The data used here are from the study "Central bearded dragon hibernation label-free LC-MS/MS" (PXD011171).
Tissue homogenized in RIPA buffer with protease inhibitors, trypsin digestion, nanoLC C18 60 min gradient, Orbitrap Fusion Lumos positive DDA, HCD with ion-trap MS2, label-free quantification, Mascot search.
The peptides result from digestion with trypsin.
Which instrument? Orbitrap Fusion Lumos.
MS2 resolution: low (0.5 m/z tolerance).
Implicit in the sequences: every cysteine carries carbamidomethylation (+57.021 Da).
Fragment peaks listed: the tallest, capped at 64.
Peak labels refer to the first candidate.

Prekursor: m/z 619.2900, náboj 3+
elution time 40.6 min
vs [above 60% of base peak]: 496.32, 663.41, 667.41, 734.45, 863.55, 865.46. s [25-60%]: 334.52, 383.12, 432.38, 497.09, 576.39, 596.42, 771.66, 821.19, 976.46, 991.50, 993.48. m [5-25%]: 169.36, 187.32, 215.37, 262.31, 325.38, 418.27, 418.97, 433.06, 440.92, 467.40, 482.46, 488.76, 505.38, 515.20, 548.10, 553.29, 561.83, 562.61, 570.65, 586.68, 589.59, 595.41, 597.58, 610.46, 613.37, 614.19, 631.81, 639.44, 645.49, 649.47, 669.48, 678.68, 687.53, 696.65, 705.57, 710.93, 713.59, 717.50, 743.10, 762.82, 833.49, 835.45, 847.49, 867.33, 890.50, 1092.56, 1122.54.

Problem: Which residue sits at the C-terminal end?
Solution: Arginine, written R.

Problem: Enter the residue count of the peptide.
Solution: 16 residues.

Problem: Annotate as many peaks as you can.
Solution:
  262.31 y2
  334.52 b5 2+
  383.12 b6 2+
  432.38 b7 2+
  467.40 b3
  496.32 b8 2+
  505.38 y4
  561.83 b9 2+ or y15 3+
  576.39 y5
  595.41 y11 2+
  596.42 b4
  613.37 prec-H2O 3+
  631.81 b11-H2O 2+
  639.44 a5
  645.49 y6-H2O
  649.47 b5-H2O
  663.41 y6
  667.41 b5
  717.50 y7-NH3
  734.45 y7
  847.49 y8-H2O
  863.55 b7
  865.46 y8
  976.46 y9-NH3
  991.50 b8
  993.48 y9
  1092.56 y10
  1122.54 b9

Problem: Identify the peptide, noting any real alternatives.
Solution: (ac)-MRHEAPVQMASAQDSR (secure)